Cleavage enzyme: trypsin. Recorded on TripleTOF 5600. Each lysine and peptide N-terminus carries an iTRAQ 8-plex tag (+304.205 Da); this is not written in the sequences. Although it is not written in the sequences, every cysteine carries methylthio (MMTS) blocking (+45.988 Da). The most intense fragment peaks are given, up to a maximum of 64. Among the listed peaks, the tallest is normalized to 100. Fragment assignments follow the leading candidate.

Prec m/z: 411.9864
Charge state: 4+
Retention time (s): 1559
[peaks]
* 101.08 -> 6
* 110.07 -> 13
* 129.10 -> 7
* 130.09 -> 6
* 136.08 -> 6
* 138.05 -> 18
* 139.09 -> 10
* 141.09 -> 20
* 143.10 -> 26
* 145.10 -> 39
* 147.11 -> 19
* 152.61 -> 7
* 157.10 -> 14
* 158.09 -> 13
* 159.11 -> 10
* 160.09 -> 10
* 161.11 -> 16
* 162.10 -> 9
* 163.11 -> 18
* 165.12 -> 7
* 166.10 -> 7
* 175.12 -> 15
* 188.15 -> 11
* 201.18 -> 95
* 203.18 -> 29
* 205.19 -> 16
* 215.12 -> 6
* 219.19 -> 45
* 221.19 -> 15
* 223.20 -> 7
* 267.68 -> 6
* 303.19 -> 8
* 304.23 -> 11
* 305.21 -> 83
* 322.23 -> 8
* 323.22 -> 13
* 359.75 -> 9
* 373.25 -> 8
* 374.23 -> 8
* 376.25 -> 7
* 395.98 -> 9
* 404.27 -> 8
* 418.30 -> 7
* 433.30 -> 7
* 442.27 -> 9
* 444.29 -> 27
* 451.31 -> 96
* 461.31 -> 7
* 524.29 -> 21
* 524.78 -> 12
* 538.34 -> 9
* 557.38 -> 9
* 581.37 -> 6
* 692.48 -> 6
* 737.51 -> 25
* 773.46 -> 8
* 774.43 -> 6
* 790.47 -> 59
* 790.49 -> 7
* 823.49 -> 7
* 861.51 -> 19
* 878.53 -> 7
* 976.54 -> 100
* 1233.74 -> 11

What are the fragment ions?
* 451.31 = y1
* 461.31 = b1
* 790.47 = b4
* 861.51 = b5
* 976.54 = b6
* 524.29 = b7^2+
* 557.38 = b2-17
* 773.46 = b4-17
* 305.21 = intact tag

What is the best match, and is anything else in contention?
RLTDADAM(ox)K
Conf.: firm, 99%

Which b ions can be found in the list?
b1, b4, b5, b6 and b7.